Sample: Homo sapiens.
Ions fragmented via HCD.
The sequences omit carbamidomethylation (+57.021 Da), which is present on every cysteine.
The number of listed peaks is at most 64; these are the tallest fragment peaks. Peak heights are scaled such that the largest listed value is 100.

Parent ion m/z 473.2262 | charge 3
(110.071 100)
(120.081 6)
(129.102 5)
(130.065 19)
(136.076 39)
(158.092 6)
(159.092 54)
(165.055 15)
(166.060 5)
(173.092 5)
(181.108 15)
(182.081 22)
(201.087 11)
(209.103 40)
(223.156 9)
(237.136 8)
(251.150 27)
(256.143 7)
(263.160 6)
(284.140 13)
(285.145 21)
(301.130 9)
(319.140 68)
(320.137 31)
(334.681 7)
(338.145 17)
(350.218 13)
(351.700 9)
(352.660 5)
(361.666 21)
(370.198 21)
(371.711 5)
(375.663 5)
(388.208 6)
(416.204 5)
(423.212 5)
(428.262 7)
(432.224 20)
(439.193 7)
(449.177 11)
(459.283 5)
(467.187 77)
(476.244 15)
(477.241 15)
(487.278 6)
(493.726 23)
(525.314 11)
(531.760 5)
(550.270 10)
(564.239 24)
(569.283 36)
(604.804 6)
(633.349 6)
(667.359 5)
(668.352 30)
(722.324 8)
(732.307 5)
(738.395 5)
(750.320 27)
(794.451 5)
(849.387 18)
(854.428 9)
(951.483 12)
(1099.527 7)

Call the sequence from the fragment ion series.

The precursor m/z of 473.2262 at charge 3+ translates to a neutral mass of 1416.657 Da.

Reading from the C-terminal end, the y series starts at water plus a proton (19.018):
y1 182.081: +163.063 = Y
y2 319.140: +137.059 = H
y3 432.224: +113.084 = L/I
y4 569.283: +137.059 = H
y5 668.352: +99.069 = V
y6 854.428: +186.076 = W
y7 951.483: +97.055 = P
MH+ exceeds the last y ion by 466.18, corresponding to a stretch of undetermined residues

b ions read from the N-terminal end; the starting point is a proton (1.007):
b2 209.103: +208.096 = maybe A + H; order not shown
b3 338.145: +129.042 = E
b4 467.187: +129.042 = E
b5 564.239: +97.052 = P
b6 750.320: +186.081 = W
b7 849.387: +99.067 = V
b9 1099.527: +250.140 = maybe H + L/I; order not shown
Whole peptide (MH+, less water) minus the last b ion: 300.13 = maybe H + Y, or N + W; order not shown

These singly charged ions give only part of the sequence: {208.096}EEPWVHLHY. Leu and Ile weigh the same, so both are written L.

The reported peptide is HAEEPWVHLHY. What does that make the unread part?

- HA: calculated 208.096, observed 208.096
Calculated mass 1416.657 Da; observed 1416.657 Da.

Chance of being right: 0.99
Peaks accounted for:
y1 +Y 182.081
y2 +H 319.140
y3 +L 432.224
y4 +H 569.283
y4^2 285.145
y5 +V 668.352
y5^2 334.681
y6 +W 854.428
y7 +P 951.483
y7^2 476.244
b2 +HA 209.103
b3 +E 338.145
b4 +E 467.187
b5 +P 564.239
b6 +W 750.320
b6^2 375.663
b7 +V 849.387
b8^2 +H 493.726
b9 +L 1099.527
b9^2 550.270
y2-H2O 301.130
y8-H2O^2 531.760
b3-H2O 320.137
b4-H2O 449.177
b6-H2O 732.307
a2 181.108
a4 439.193
a6 722.324
int(AE-CO) 173.092
int(AE) 201.087
int(HL-CO) 223.156
int(VH) 237.136
int(HL) 251.150
int(PW-CO) 256.143
int(PW) 284.140
int(VHL) 350.218
int(HLH) 388.208
int(WVH) 423.212
int(VHLH) 487.278
int(PWVHL) 633.349
immonium H 110.071
immonium Y 136.076
immonium W 159.092